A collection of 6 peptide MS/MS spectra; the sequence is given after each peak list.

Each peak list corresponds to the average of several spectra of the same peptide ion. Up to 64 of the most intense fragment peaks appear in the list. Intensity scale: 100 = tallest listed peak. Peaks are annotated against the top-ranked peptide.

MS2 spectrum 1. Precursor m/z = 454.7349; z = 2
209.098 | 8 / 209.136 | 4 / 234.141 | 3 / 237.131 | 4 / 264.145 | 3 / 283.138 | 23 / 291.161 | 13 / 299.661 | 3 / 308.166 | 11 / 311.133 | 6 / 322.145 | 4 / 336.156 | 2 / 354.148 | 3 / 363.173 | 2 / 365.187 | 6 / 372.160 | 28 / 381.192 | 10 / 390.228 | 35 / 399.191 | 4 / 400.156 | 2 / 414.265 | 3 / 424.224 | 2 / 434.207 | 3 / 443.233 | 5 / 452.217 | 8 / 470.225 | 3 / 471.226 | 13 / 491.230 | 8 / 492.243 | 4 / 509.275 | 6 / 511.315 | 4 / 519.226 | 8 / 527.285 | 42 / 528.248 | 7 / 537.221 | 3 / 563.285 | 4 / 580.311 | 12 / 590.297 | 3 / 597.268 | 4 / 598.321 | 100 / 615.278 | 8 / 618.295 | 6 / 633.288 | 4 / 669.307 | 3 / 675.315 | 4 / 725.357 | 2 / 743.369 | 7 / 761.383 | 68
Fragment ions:
y2 +SK	234.141
y3 +G	291.161
y4 +V	390.228
y5 +H	527.285
y5 2+	264.145
y6 +A	598.321
y6 2+	299.661
y7 +Y	761.383
y7 2+	381.192
b2 +FY	311.133
b4 +AH	519.226
b5 +V	618.295
b6 +G	675.315
y5-H2O	509.275
y6-H2O	580.311
y7-H2O	743.369
a2	283.138
a4	491.230
a5	590.297
internal AH	209.098
internal HV-CO	209.136
internal HV	237.131
internal AHV	308.166
internal AHVG	365.187
internal YAH	372.160
internal YAHV	471.226
Best candidate: FYAHVGSK
Reliability: 0.99
Modified residues: none
Elemental formula: C43H61N11O11
Calculated mass: 907.4552 Da
Bond coverage: 6 of 7

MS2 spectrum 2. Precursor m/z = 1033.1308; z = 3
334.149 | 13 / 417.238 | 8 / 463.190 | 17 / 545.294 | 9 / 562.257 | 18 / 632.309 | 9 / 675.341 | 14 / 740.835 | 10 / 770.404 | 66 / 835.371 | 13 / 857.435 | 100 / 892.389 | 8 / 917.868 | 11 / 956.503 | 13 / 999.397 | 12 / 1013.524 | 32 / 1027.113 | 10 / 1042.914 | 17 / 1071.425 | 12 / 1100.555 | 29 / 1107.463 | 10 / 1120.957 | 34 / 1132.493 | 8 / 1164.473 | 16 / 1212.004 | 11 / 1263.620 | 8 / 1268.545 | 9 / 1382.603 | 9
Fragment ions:
y3 +LER	417.238
y4 +Q	545.294
y6 +PQ	770.404
y7 +S	857.435
y8 +V	956.503
y9 +G	1013.524
y10 +S	1100.555
y11 +Y	1263.620
y11 2+	632.309
y13 2+ +GC[Carbamidomethyl]	740.835
y22 2+	1212.004
y23 2+ +I	1268.545
y25 2+ +EV	1382.603
b2 +FW	334.149
b3 +E	463.190
b4 +V	562.257
b5 +I	675.341
b6 +C[Carbamidomethyl]	835.371
b7 +G	892.389
b16 2+	917.868
b17 2+ +Y	999.397
b18 2+ +S	1042.914
b19 2+ +G	1071.425
b20 2+ +V	1120.957
b21 2+ +S	1164.473
prec-H2O 3+	1027.113
Best candidate: FWEVIC[Carbamidomethyl]GEHGVDSTGC[Carbamidomethyl]YSGVSPQQLER
Reliability: 0.99
Modified residues: carbamidomethylation on C6 and carbamidomethylation on C16
Elemental formula: C133H197N37O45S2
Calculated mass: 3096.3706 Da
Bond coverage: 15 of 26
Protein's organism: Zea mays

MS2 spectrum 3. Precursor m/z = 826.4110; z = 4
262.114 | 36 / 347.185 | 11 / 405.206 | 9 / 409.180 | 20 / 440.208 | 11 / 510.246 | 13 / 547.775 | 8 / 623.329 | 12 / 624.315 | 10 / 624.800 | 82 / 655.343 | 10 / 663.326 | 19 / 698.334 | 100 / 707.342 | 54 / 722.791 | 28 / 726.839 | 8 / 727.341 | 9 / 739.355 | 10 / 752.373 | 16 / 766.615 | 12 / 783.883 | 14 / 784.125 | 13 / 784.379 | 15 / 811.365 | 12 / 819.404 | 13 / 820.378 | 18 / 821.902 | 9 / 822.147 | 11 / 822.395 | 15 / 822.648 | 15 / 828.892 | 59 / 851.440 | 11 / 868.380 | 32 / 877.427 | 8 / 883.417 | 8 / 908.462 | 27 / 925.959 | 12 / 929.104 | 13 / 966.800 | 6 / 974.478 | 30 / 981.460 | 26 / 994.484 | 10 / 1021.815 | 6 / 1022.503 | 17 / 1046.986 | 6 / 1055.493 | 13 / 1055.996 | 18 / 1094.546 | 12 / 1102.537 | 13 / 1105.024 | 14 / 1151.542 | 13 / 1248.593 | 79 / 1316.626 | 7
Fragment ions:
y5	624.315
y7 +DE	868.380
y8 +L	981.460
y9 +L	1094.546
y9 2+	547.775
y14 2+	783.883
y17 2+ +GNL	925.959
y18 2+ +H	994.484
y18 3+	663.326
y24 3+	883.417
y25 3+ +H	929.104
y26 3+ +L	966.800
b4	405.206
b6 +LH	655.343
b13 2+	726.839
b20 2+	1055.493
b21 2+ +V	1105.024
b20-NH3 2+	1046.986
prec-H2O 4+	821.902
prec-NH3 4+	822.147
b13 2+ isotope	727.341
y14 2+ isotope	784.379
prec-NH3 4+ isotope	822.395
prec-NH3 4+ 2nd isotope	822.648
b20 2+ isotope	1055.996
Best candidate: GLAYLHDDMSIVHGNLTASNVLLDEQHSPR
Reliability: 0.90
Modified residues: none
Elemental formula: C142H224N42O47S
Calculated mass: 3301.6150 Da
Bond coverage: 11 of 29

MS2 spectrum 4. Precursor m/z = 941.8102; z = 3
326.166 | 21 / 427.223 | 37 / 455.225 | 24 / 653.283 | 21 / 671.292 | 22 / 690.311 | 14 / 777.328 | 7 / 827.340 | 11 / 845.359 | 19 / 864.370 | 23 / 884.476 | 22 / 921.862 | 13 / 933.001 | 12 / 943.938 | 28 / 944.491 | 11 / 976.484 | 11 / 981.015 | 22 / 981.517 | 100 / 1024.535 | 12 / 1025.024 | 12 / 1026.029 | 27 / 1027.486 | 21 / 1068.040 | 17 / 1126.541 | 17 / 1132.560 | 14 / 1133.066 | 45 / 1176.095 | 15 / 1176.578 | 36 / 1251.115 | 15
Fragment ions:
y9	1027.486
y10 +V	1126.541
y18 2+	981.015
y19 2+ +S	1024.535
y20 2+ +S	1068.040
y21 2+ +E	1132.560
y22 2+ +S	1176.095
b3 +EPV	326.166
b4-H2O	455.225
b6-H2O	671.292
b8-H2O	845.359
y19 2+ isotope	1025.024
y22 2+ isotope	1176.578
Best candidate: EPVFSESSPVISEPVLVSAHNNETVR
Reliability: 0.90
Modified residues: none
Elemental formula: C123H195N33O43
Calculated mass: 2822.4087 Da
Bond coverage: 8 of 25

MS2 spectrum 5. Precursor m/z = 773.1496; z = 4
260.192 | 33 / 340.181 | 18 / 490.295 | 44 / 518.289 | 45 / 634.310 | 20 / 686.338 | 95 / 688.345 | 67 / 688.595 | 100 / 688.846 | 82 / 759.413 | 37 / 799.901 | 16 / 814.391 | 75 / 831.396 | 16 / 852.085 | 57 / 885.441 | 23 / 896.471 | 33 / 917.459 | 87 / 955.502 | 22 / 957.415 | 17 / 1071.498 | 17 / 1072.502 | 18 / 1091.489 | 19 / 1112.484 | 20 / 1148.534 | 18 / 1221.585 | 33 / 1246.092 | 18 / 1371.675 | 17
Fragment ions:
y2 +IK	260.192
y7	759.413
y8 +H	896.471
y12	1371.675
y12 2+	686.338
y15 2+ +GGI	799.901
y19 2+	1072.502
y22 3+ +PTV	814.391
y23 3+ +L	852.085
y25 3+ +PV	917.459
y25 4+	688.345
b3 +EPI	340.181
b5-H2O	518.289
y25 4+ isotope	688.595
y25 4+ 2nd isotope	688.846
Best candidate: EPIPVLPTVHYNMGGIPTNYHGEVVDIK
Reliability: 0.90
Modified residues: none
Elemental formula: C141H217N35O41S
Calculated mass: 3088.5692 Da
Bond coverage: 9 of 27

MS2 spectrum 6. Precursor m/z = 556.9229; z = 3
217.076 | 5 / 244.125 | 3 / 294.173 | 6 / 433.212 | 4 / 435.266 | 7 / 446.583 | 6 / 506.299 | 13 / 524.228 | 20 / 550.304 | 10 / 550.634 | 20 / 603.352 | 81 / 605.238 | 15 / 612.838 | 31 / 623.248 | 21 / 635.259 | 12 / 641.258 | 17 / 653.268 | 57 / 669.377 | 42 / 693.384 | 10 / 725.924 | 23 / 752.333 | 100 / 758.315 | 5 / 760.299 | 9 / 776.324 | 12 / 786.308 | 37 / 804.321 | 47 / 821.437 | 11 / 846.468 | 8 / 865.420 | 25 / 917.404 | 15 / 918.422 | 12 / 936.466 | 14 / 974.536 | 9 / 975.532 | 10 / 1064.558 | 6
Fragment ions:
y2 +FK	294.173
y4 +DD	524.228
y5 +E	653.268
y6 +V	752.333
y7 +I	865.420
y7 2+	433.212
b5	641.258
b6 +Y	804.321
b7 +I	917.404
y5-H2O	635.259
b5-H2O	623.248
b6-H2O	786.308
a6	776.324
b7 isotope	918.422
Best candidate: EHWSTYIVEDDFK
Reliability: 0.99
Modified residues: none
Elemental formula: C77H105N17O25
Calculated mass: 1667.7468 Da
Bond coverage: 6 of 12

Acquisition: The sample under study is from Zea mays. Fragmentation mode: CID.